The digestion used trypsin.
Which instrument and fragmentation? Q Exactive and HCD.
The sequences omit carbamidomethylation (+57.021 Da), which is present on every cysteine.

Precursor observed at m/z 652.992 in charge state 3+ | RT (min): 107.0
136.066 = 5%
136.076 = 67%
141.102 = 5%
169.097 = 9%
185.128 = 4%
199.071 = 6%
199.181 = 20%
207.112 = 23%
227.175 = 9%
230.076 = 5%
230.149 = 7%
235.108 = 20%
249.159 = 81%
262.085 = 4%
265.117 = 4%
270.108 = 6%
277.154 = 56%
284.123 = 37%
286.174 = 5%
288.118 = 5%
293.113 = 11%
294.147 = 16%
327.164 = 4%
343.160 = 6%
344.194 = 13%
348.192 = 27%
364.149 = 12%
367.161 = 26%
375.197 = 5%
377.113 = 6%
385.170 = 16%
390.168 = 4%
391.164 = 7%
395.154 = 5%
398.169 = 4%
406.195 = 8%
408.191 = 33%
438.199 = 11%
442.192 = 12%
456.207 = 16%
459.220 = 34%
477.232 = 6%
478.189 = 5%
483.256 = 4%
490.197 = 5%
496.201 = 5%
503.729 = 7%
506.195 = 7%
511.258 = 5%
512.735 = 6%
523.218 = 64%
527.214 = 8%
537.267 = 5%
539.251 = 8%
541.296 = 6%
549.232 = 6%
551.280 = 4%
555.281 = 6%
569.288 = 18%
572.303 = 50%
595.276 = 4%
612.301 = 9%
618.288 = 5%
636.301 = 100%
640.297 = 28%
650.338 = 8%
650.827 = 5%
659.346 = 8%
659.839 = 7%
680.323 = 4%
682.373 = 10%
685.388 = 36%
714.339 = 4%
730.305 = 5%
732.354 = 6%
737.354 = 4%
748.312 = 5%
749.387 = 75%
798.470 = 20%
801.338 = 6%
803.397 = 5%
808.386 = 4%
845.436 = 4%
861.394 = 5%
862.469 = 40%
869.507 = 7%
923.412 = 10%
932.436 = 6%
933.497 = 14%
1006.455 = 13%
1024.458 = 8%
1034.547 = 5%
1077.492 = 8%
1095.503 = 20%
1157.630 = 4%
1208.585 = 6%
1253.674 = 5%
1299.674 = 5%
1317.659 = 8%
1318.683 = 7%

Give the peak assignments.
294.147  y2
408.191  y3
523.218  y4
636.301  y5
749.387  y6
375.197  y6^2
862.469  y7
933.497  y8
1034.547  y9
1317.659  y12
659.346  y12^2
537.267  y14^3
277.154  b2
348.192  b3
511.258  b4
640.297  b5
737.354  b6
808.386  b7
923.412  b8
1024.458  b9
1095.503  b10
1208.585  b11
230.149  y2-64
344.194  y3-64
391.164  y3-17
459.220  y4-64
506.195  y4-17
572.303  y5-64
618.288  y5-18
685.388  y6-64
732.354  y6-17
798.470  y7-64
845.436  y7-17
869.507  y8-64
1253.674  y12-64
1299.674  y12-18
650.338  y12-18^2
650.827  y12-17^2
1006.455  b9-18
1077.492  b10-18
249.159  a2
483.256  a4
612.301  a5
141.102  internal PA-28
169.097  internal PA
185.128  internal AL
199.181  internal LL-28
207.112  internal YA-28
227.175  internal LL
230.076  internal DN
235.108  internal YA
262.085  internal NM(ox)
265.117  internal YE-28
270.108  internal ADT-18
284.123  internal PAD
286.174  internal TAL
288.118  internal ADT
293.113  internal YE
343.160  internal LDN
364.149  internal AYE
377.113  internal DNM(ox)
385.170  internal PADT
390.168  internal YEP
398.169  internal YAY
456.207  internal PADTA
490.197  internal LDNM(ox)
527.214  internal YAYE
569.288  internal PADTAL
136.076  immonium Y

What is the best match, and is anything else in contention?
LYAYEPADTALLLDNM(ox)K (very high)